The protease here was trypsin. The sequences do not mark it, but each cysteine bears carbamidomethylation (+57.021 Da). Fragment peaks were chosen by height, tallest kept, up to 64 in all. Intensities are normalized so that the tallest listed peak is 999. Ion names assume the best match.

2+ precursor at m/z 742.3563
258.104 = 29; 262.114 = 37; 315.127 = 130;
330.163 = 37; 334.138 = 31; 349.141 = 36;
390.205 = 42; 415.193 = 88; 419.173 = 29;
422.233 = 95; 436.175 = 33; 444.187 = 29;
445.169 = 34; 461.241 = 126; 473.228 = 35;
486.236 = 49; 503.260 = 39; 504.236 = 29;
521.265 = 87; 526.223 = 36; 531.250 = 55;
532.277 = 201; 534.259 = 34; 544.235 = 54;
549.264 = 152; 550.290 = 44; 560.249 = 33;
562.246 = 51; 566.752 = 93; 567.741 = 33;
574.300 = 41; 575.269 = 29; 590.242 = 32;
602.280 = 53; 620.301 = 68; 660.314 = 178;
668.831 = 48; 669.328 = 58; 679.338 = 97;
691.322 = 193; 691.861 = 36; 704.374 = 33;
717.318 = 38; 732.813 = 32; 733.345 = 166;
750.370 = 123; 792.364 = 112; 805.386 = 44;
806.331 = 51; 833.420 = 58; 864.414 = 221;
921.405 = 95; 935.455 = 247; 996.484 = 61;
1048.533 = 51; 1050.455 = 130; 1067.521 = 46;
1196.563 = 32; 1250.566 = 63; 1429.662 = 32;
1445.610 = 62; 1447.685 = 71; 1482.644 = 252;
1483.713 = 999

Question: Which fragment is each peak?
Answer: prec 1483.713, y8 935.455, y7 864.414, y13-NH3(2+) 660.314, prec-H2O(2+) 733.345, b6 549.264, internal-NAE 315.127, y6 750.370, y5 679.338, y3 422.233, a6 521.265, b7 620.301, y13(2+) iso1 669.328, b6-H2O 531.250, b7-H2O 602.280, y9 1048.533, y13(2+) 668.831, b9 805.386, y4 550.290, b8-NH3 717.318, b3 262.114, b5 436.175

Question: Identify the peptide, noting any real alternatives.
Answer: FGGSSLANAEQFQK
ID confidence: 0.99
Lower-ranked matches: none close

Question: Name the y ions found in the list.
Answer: y3, y4, y5, y6, y7, y8, y9 and y13.

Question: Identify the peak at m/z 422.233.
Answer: m/z 422.233 is y3: the last 3 residues (FQK), charge 1+.

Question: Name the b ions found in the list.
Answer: b3, b5, b6, b7 and b9.